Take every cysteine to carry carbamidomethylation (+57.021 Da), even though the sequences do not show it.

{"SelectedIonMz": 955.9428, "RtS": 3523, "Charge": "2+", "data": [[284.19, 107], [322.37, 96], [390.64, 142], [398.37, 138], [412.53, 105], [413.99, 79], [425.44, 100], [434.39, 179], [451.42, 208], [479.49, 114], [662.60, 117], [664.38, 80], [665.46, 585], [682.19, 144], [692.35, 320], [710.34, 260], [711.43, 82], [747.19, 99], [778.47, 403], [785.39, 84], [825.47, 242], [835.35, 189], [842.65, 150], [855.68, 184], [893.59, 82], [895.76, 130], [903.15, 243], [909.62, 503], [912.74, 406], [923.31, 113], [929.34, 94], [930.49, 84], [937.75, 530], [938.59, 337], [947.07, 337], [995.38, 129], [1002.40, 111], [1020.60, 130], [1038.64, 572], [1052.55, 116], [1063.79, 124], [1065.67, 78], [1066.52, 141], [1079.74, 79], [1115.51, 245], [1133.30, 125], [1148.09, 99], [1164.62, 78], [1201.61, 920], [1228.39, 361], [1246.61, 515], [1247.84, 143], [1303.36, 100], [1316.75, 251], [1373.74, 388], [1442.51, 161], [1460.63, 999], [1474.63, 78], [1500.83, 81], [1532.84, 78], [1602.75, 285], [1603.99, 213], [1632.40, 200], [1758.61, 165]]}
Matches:
* TGYESGDYEMLGEGLGVK[Label:13C(6)], 99%
Mods: a heavy SILAC label on K18
Theoretical neutral mass: 1909.8711 Da
Precursor mass error: -0.0 ppm
Cleavages seen: 11 of 17
Protein: Dynactin subunit 2 (Dctn2, Q99KJ8)
Position in protein: 79-96
Protein's organism: Mus musculus
Observed mass: 1909.871 Da
Order taken from the database: T1-Y3, G12-E13, G14-L15, G16-K18
Peaks accounted for: y14 at 1460.63, y11 at 1201.61, y7 at 665.46, y10 at 1038.64, b11 at 1246.61, y9 at 909.62, y8 at 778.47, y13 at 1373.74, p-H2O²⁺ at 947.07, b7-H2O at 692.35, b15 at 1602.75, b7 at 710.34, y12 at 1316.75, b10-H2O at 1115.51, b4 at 451.42, y10-H2O at 1020.60, y5 at 479.49, b9 at 1002.40, b3 at 322.37, b7 13C at 711.43

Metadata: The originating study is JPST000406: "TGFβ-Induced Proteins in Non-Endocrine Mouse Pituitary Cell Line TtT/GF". The sample was obtained from Mus musculus. The sample: strain: TtT/GF; material: cultured cells; silac mix: vehicle (light) and TGFβ (heavy); fraction: fraction 2. Digestion enzyme: trypsin. Acquisition was done on LTQ Orbitrap. The fragment scans are low resolution (about ±0.5 m/z).